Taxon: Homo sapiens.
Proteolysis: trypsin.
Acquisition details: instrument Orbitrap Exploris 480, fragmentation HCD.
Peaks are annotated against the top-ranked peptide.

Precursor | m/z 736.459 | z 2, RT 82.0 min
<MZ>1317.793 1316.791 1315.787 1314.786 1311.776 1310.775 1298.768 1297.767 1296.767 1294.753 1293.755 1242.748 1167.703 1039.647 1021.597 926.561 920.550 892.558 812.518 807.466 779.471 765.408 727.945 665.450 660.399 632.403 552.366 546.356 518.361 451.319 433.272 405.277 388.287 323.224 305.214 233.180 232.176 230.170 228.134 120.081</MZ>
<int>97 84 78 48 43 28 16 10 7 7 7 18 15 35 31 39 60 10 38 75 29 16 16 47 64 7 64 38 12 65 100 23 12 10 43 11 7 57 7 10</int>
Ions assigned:
imm. F: 120.081
int LN: 228.134
whole tag: 305.214
a1: 405.277
b1: 433.272
y1: 451.319
a2: 518.361
b2: 546.356
y2: 552.366
a3: 632.403
b3: 660.399
y3: 665.450
precursor-NH3^2: 727.945
a4: 779.471
b4: 807.466
y4: 812.518
a5: 892.558
b5: 920.550
y5: 926.561
b6: 1021.597
y6: 1039.647
Rank 1: [+304.2071]-QLNFLTK[+304.2071] [high]
Theoretical neutral mass: 1470.9055 Da
Matched intensity: 59%
Backbone bonds with an ion: 6 of 6
Protein match: Scaffold protein ILK (ILK, Q13418)
Protein positions: 192-198
Precursor neutral mass: 1470.903 Da